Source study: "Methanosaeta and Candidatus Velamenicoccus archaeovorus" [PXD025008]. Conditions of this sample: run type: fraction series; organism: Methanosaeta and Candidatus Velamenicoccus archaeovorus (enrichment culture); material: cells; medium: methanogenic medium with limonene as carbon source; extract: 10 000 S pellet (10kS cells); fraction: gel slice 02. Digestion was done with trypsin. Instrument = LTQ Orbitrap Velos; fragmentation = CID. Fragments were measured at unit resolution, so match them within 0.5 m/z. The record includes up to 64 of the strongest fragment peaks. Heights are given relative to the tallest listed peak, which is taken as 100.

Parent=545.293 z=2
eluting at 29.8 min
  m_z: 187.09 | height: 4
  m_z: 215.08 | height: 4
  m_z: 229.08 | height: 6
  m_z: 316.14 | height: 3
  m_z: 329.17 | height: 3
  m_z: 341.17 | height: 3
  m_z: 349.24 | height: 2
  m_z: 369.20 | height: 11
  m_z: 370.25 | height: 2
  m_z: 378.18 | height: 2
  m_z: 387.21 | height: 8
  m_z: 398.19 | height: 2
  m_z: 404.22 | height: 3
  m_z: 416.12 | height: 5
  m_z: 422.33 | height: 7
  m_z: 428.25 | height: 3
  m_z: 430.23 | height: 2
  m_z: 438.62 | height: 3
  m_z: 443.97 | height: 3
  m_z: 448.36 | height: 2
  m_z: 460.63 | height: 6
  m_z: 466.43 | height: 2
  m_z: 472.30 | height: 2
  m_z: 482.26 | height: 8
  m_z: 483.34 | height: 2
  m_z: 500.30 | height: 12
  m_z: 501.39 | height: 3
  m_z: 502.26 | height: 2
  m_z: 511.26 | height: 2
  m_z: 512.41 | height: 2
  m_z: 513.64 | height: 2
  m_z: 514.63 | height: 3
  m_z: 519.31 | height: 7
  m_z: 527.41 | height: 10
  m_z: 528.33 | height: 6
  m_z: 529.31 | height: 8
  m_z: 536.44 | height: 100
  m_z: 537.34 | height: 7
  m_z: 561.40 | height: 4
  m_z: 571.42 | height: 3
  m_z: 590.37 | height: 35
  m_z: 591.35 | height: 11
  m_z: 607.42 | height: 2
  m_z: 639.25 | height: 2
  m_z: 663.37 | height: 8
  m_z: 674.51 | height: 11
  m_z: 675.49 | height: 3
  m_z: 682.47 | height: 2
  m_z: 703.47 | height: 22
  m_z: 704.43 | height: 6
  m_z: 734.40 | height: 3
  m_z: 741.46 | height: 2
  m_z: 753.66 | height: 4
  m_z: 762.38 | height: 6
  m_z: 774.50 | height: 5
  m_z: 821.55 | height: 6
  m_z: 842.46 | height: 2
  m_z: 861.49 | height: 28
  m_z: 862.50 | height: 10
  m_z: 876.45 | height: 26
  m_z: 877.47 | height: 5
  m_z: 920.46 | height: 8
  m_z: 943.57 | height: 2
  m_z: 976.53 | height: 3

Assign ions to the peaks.
404.22 is y4; 519.31 is y5; 590.37 is y6; 703.47 is y7; 774.50 is y8; 861.49 is y9; 976.53 is y10; 229.08 is b2; 316.14 is b3; 500.30 is b5; 571.42 is b6; 943.57 is b10; 369.20 is b4-H2O; 482.26 is b5-H2O; 536.44 is prec-H2O++; 370.25 is b4-H2O isotope; 483.34 is b5-H2O isotope; 591.35 is y6 isotope; 704.43 is y7 isotope; 862.50 is y9 isotope

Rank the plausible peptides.
1. IDSAIADGSIK | high